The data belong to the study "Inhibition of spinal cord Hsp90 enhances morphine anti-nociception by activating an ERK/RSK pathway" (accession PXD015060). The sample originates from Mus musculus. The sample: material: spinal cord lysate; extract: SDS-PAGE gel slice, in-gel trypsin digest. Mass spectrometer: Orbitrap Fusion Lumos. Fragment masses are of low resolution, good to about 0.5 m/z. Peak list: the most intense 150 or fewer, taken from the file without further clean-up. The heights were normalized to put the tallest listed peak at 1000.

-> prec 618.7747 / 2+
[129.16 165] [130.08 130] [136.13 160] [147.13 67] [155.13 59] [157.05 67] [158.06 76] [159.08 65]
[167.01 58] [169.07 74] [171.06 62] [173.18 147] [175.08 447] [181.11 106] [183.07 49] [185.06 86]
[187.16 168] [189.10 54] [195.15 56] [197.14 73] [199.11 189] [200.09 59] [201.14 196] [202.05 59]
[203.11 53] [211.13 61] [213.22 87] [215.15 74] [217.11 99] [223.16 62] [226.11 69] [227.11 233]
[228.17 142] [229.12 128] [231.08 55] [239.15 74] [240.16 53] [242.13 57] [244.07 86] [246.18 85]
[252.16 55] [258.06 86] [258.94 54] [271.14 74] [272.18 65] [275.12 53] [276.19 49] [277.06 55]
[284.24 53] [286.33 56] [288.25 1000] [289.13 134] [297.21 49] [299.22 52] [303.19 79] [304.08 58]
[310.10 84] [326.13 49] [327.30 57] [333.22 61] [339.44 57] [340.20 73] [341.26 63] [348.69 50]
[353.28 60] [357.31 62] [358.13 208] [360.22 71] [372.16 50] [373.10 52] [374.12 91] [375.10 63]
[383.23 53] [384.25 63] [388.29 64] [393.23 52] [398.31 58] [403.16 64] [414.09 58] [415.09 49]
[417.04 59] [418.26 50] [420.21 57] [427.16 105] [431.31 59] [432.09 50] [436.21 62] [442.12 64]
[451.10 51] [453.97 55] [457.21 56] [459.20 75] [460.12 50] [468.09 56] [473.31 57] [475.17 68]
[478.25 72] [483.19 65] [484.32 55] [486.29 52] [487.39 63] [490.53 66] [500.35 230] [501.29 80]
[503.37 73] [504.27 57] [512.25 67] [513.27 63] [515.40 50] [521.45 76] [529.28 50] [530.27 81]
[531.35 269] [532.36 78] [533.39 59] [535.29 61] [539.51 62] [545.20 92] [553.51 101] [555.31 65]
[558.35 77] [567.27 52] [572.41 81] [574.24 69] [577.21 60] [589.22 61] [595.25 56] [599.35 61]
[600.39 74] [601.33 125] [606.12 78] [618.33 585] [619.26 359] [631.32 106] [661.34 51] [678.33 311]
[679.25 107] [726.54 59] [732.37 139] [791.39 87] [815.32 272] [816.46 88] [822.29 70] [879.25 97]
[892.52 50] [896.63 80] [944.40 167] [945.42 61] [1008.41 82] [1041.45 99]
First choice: MPEM[+15.9949]TMPDIR [0.98]
Explained intensity: 21% | Bond coverage: 9 of 9 | From protein: Periaxin (Prx, O55103) | Taxon: Mus musculus | Order taken from the database: none
Interpreted peaks:
| m/z | ion |
|---|---|
| 175.08 | y1 +R |
| 288.25 | y2 +I |
| 403.16 | y3 +D |
| 500.35 | y4 +P |
| 631.32 | y5 +M |
| 732.37 | y6 +T |
| 1008.41 | y8 +EM[+15.9949] |
| 553.51 | y9²⁺ +P |
| 229.12 | b2 +MP |
| 358.13 | b3 +E |
| 158.06 | y1-NH3 |
| 271.14 | y2-NH3 |
| 211.13 | b2-H2O |
| 340.20 | b3-H2O |
| 201.14 | a2 |
| 501.29 | y4 13C |